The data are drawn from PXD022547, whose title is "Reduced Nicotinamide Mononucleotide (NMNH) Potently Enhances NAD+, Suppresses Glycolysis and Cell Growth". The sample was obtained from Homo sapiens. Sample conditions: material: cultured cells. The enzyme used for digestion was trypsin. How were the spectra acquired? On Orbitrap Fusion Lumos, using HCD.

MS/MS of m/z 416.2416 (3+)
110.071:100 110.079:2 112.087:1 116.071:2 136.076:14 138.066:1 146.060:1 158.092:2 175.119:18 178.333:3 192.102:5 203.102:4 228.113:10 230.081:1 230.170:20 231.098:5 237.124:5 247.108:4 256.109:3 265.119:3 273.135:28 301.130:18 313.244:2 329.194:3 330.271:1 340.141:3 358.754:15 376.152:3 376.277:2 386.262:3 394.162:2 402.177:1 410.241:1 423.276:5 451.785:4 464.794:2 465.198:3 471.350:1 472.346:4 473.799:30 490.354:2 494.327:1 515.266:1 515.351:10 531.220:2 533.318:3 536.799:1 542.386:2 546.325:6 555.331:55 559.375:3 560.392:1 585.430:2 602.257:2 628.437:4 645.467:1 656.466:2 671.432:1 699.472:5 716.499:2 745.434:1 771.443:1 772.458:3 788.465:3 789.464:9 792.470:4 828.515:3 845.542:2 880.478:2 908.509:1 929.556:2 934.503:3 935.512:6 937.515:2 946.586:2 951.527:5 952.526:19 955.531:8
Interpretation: HYTEAIK[TMT6plex]R (almost certain)
Theoretical neutral mass: 1245.7033 Da; Precursor error: -0.2 ppm; Cleavages seen: 6 of 7; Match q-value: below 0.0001; Order not fixed by the main ion series: I6-K7
Fragment matches:
110.07	imm(H)
555.33	y7 2+
473.80	y6 2+
273.14	a2
230.17	cleaved tag
175.12	y1
301.13	b2
358.75	y4 2+
136.08	imm(Y)
515.35	y2-NH3
546.33	y7-H2O 2+
237.12	int(YT-CO)
231.10	int(TE)
699.47	y4-NH3
423.28	y5 2+
203.10	int(TE-CO)
628.44	y3-NH3
247.11	int(YT-H2O)
828.52	y5-NH3
265.12	int(YT)
376.15	int(YTE-H2O)
465.20	int(YTEA)
845.54	y5
464.79	y6-H2O 2+
531.22	b4
158.09	y1-NH3
946.59	y6
542.39	int(AIK[TMT6plex])
394.16	int(YTE)
602.26	b5
716.50	y4
929.56	y6-NH3
671.43	int(EAIK[TMT6plex])
410.24	p-H2O 3+
402.18	b3
471.35	int(IK[TMT6plex])
112.09	imm(R-NH3)
645.47	y3
536.80	b7 2+